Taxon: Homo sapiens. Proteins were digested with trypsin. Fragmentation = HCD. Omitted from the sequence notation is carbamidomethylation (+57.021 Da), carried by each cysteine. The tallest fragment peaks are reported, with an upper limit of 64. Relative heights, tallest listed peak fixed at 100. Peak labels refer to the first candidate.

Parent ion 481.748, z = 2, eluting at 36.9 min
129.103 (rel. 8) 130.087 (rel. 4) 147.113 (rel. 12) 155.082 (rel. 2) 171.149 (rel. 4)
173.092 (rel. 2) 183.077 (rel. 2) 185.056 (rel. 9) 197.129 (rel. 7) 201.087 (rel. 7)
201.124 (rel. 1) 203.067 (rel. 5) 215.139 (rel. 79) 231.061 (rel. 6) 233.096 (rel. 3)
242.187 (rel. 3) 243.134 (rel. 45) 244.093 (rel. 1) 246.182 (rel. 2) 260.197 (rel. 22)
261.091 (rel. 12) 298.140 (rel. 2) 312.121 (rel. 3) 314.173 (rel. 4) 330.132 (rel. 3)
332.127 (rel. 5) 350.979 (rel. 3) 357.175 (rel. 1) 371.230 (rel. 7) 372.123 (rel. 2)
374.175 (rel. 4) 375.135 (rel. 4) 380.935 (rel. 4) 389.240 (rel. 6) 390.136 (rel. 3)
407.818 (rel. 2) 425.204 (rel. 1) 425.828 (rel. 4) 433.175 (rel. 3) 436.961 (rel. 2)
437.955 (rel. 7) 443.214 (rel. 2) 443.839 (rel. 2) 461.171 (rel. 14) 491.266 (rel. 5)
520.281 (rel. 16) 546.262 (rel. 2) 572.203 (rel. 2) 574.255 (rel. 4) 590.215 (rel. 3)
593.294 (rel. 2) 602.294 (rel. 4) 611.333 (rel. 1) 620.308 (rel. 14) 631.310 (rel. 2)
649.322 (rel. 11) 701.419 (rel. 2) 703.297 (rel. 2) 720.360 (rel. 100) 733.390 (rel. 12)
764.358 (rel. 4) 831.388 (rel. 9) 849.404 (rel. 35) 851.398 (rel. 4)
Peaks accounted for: 147.113 y1 +K | 260.197 y2 +L | 389.240 y3 +E | 520.281 y4 +M | 649.322 y5 +E | 720.360 y6 +A | 849.404 y7 +E | 425.204 y7(2+) | 243.134 b2 +LE | 314.173 b3 +A | 443.214 b4 +E | 574.255 b5 +M | 703.297 b6 +E | 129.103 y1-H2O | 130.087 y1-NH3 | 242.187 y2-H2O | 371.230 y3-H2O | 631.310 y5-H2O | 831.388 y7-H2O | 215.139 a2 | 546.262 a5 | 173.092 int EA-CO | 183.077 int EA-H2O | 201.087 int EA | 233.096 int EM-CO | 261.091 int EM | 312.121 int EAE-H2O | 330.132 int EAE | 332.127 int AEM | 372.123 int EME-H2O | 374.175 int MEL | 390.136 int EME | 461.171 int EAEM
Potential peptides:
1. LEAEMELK - confident
Modifications: none | Elemental formula: C41H71N9O15S | Backbone bonds with an ion: 7 of 7 | From protein: Nuclear protein MDM1 (MDM1, Q8TC05) | Protein positions: 277-284 | Taxon: Homo sapiens | Measured neutral mass: 961.481 Da